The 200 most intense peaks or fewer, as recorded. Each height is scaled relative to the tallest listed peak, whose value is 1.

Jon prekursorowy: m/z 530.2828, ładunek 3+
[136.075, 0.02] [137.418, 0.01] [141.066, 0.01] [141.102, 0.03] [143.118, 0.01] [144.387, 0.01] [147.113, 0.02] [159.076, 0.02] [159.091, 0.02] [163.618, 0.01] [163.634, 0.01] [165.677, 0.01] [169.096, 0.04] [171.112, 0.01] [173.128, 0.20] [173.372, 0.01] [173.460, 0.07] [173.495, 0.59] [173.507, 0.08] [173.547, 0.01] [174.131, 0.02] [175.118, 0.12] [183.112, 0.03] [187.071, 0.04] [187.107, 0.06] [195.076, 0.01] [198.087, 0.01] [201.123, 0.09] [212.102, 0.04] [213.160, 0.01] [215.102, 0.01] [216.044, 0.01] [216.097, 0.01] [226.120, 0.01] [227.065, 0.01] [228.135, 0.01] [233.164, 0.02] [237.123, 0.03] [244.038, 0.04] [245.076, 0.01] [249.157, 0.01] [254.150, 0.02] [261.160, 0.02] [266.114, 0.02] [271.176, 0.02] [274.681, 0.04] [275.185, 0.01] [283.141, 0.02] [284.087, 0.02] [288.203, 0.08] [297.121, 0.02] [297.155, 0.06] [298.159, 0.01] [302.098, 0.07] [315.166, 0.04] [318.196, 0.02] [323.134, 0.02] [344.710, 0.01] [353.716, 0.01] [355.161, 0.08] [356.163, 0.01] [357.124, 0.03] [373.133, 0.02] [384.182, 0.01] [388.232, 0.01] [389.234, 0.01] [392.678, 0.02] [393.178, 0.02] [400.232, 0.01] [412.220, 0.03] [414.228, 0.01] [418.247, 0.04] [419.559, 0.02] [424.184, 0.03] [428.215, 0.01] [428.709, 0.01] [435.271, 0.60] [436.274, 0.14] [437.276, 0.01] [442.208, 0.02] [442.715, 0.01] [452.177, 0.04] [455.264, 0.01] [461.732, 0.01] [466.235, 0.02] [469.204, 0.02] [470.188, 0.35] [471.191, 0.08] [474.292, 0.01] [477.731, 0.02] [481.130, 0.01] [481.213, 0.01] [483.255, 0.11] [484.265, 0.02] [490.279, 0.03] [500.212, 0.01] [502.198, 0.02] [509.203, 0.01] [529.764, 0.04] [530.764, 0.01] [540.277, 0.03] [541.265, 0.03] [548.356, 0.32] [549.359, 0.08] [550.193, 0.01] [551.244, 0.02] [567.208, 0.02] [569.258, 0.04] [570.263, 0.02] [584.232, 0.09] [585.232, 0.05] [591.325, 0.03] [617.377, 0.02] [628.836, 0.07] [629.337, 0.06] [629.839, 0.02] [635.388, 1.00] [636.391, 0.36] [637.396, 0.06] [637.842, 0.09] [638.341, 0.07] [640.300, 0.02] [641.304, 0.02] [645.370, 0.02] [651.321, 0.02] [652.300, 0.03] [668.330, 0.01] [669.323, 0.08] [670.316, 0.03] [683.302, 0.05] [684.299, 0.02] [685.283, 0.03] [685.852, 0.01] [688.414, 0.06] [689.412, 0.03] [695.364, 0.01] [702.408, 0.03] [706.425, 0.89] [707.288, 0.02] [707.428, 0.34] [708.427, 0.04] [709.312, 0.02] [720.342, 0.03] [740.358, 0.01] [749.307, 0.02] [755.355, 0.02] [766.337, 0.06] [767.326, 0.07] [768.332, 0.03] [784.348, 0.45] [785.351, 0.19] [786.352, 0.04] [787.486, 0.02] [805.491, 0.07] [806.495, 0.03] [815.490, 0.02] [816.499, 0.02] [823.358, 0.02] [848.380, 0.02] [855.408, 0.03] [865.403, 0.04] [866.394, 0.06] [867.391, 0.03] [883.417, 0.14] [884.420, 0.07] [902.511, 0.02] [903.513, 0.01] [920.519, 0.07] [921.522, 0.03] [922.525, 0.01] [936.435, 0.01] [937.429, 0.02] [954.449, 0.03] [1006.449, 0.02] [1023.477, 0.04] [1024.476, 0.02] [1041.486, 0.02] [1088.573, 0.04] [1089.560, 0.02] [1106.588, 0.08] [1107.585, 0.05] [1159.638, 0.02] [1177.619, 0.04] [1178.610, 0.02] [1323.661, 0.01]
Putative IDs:
#1 VTNPAGEDVASIFLR | 0.99
Mods: none; Formula: C70H113N19O23; Theoretical neutral mass: 1587.8257 Da; Precursor error: +0.6 ppm; Explained intensity: 78%; Bond coverage: 13 of 14; Measured neutral mass: 1587.827 Da; Order taken from the database: V1-T2
Matched peaks:
635.388 → y5
706.425 → y6
435.271 → y3
784.348 → b8
636.391 → y5 iso1
470.188 → int(PAGED)
707.428 → y6 iso1
548.356 → y4
173.128 → a2
785.351 → b8 iso1
883.417 → b9
436.274 → y3 iso1
175.118 → y1
483.255 → b5
201.123 → b2
637.842 → y12^2+
288.203 → y2
549.359 → y4 iso1
1106.588 → y10
355.161 → int(PAGE)
471.191 → int(PAGED) iso1
669.323 → b7
920.519 → y8
628.836 → y12-H2O^2+
767.326 → b8-NH3
884.420 → b9 iso1
805.491 → y7
302.098 → int(GED)
638.341 → y12^2+ iso1
866.394 → b9-NH3
688.414 → y6-H2O
297.155 → b3-H2O
766.337 → b8-H2O
187.107 → int(DV-CO)
637.396 → y5 iso2
629.337 → y12-H2O^2+ iso1
1107.585 → y10 iso1
569.258 → int(PAGEDV)
865.403 → b9-H2O
786.352 → b8 iso2
708.427 → y6 iso2
418.247 → y3-NH3
274.681 → y4^2+
212.102 → int(NP)
315.166 → b3
169.096 → int(PA)
187.071 → int(GE)
1023.477 → b11-H2O
1088.573 → y10-H2O
1177.619 → y11
412.220 → b4
540.277 → b6
806.495 → y7 iso1
689.412 → y6-H2O iso1
954.449 → b10
921.522 → y8 iso1
768.332 → b8-NH3 iso1
652.300 → b7-NH3
867.391 → b9-NH3 iso1
141.102 → int(PA-CO)
183.112 → b2-H2O
283.141 → int(NPA)
271.176 → y2-NH3
1089.560 → y10-NH3
233.164 → int(IF-CO)
1024.476 → b11-H2O iso1
617.377 → y5-H2O
629.839 → y12-H2O^2+ iso2
466.235 → b5-NH3
902.511 → y8-H2O
570.263 → int(PAGEDV) iso1
159.076 → int(AS)
284.087 → int(GED-H2O)
937.429 → b10-NH3
318.196 → y5^2+
1041.486 → b11
787.486 → y7-H2O
261.160 → int(IF)
373.133 → int(AGED)
903.513 → y8-H2O iso1
215.102 → int(DV)
356.163 → int(PAGE) iso1
226.120 → int(PAG)
936.435 → b10-H2O
922.525 → y8 iso2
353.716 → y6^2+
455.264 → a5
298.159 → b3-H2O iso1
216.097 → int(TN)
245.076 → int(ED)
275.185 → y4^2+ iso1
437.276 → y3 iso2
685.852 → y13-H2O^2+
344.710 → y6-H2O^2+
171.112 → int(VA)
227.065 → int(ED-H2O)
198.087 → int(TN-H2O)
143.118 → int(VA-CO)
141.066 → int(AS-H2O)

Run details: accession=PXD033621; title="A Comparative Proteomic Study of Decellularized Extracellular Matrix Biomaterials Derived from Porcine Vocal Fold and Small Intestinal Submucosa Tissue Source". Sample origin: Sus scrofa. Recorded for this sample: material: vocal fold; treatment: native (not decellularized). Digestion: trypsin. What were the spectra measured on? Orbitrap Fusion.